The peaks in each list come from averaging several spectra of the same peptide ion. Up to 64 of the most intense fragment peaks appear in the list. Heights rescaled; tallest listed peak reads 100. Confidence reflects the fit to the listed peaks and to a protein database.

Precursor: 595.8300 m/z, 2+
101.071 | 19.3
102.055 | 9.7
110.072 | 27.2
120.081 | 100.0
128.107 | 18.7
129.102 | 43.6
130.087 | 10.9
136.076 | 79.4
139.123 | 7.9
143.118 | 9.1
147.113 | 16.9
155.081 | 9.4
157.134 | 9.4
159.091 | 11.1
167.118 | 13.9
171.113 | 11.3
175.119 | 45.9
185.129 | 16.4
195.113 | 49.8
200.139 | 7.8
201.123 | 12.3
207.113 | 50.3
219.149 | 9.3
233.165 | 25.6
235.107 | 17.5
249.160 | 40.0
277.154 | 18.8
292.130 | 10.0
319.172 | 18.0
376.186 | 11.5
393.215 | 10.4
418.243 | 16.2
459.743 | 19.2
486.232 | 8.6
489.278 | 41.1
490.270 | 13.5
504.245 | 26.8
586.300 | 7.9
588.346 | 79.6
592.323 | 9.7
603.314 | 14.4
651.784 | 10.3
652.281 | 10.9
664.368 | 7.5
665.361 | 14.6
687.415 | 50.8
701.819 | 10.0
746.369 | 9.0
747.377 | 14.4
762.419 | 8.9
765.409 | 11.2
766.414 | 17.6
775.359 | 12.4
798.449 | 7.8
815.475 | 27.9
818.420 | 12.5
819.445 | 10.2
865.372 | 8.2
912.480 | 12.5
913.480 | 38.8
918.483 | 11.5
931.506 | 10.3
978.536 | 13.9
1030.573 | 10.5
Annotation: 101.071 imm(Q), 128.107 a(1), 136.076 imm(Y), 143.118 internal-VA-CO, 171.113 internal-VA, 175.119 y(1), 185.129 a(2), 195.113 b(2)-H2O, 292.130 internal-YQ, 319.172 y(3), 376.186 b(3), 418.243 y(4), 486.232 b(4)-H2O, 489.278 y(5), 490.270 internal-YQVV, 504.245 b(4), 588.346 y(6), 603.314 b(5), 687.415 y(7), 798.449 y(8)-NH3, 815.475 y(8), 978.536 y(9)
Call: [Acetyl]-LGYQVVAVSGR
Certainty: near certain
Modified residues: acetylation on the N-terminus | Elemental formula: C53H87N15O16 | Theoretical neutral mass: 1189.6455 Da | Intensity explained: 45% | Bonds covered: 8 of 10 | Protein: Probable acrylyl-CoA reductase AcuI (acuI, P26646) | Location: 170-180 | Order not fixed by the main ion series: L1-G2, S9-G10

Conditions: The sample originates from Escherichia coli. Fragmentation was carried out by HCD.